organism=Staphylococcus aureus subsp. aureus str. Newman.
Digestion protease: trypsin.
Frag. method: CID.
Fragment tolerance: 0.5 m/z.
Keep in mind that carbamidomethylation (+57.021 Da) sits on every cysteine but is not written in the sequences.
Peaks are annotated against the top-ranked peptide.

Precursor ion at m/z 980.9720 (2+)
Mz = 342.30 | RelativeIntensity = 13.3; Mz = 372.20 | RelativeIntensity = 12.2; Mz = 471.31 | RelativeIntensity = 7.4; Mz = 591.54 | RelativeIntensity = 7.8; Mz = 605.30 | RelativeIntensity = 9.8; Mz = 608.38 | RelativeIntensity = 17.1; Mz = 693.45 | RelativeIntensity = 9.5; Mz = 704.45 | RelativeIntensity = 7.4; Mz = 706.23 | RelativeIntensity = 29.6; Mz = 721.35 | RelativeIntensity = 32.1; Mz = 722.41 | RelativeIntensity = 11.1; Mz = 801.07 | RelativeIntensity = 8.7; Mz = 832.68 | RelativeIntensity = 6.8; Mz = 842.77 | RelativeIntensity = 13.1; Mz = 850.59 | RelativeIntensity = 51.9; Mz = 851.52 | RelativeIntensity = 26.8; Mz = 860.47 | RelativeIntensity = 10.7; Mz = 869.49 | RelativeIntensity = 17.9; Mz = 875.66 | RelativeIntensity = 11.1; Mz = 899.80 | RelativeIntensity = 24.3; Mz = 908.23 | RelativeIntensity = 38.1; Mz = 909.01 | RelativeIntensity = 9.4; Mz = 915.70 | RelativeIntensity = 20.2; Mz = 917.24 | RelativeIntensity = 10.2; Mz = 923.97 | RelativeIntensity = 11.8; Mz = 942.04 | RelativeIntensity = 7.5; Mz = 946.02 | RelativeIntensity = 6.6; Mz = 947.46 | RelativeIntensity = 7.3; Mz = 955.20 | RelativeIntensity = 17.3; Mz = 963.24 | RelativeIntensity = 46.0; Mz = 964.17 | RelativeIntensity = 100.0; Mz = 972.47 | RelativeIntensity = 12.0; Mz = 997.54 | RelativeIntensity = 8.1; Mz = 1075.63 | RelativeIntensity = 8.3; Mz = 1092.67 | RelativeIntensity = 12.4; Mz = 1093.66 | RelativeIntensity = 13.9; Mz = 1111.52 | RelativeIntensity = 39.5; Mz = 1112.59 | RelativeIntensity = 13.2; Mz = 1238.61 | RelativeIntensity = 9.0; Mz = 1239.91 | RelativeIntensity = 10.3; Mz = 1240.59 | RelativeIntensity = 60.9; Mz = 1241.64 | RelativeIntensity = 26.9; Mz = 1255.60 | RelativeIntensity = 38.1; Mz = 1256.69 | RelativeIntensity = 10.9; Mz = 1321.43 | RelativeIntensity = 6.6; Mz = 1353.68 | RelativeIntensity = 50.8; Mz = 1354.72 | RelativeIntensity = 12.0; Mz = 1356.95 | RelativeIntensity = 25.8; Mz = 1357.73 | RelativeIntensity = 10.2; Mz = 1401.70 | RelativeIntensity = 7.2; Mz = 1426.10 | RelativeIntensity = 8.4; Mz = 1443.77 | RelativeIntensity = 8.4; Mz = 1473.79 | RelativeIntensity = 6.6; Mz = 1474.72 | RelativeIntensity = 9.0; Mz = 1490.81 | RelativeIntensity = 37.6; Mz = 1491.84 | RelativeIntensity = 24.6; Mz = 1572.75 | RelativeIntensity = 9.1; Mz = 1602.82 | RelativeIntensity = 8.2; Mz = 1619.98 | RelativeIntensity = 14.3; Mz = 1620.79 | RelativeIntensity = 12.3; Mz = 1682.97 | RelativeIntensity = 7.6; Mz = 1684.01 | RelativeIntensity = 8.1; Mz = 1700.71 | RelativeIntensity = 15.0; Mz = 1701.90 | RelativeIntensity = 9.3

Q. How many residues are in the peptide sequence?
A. The peptide is 16 residues long.

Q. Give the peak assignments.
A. [(605.30, "y5"), (706.23, "y6"), (869.49, "y7"), (997.54, "y8"), (1111.52, "y9"), (1240.59, "y10"), (1353.68, "y11"), (1490.81, "y12"), (1619.98, "y13"), (923.97, "y15++"), (342.30, "b3"), (471.31, "b4"), (608.38, "b5"), (721.35, "b6"), (850.59, "b7"), (1092.67, "b9"), (1255.60, "b10"), (1356.95, "b11"), (1443.77, "b12"), (1700.71, "b14"), (908.23, "b15++"), (372.20, "y3-H2O"), (1473.79, "y12-NH3"), (1602.82, "y13-NH3"), (591.54, "b5-NH3"), (704.45, "b6-NH3"), (832.68, "b7-H2O"), (947.46, "b8-NH3"), (1075.63, "b9-NH3"), (1238.61, "b10-NH3"), (1682.97, "b14-H2O"), (693.45, "a6"), (722.41, "b6 iso1"), (851.52, "b7 iso1"), (1112.59, "y9 iso1"), (1241.64, "y10 iso1"), (1256.69, "b10 iso1"), (1354.72, "y11 iso1"), (1491.84, "y12 iso1"), (1620.79, "y13 iso1"), (1684.01, "b14-H2O iso1"), (1701.90, "b14 iso1")]

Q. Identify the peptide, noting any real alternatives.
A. NKVEHIENQYTSQENK
P(correct): 99%

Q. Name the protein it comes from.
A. Cell-division initiation protein (divIC, A0A0H3K6E6), residues 3 to 18.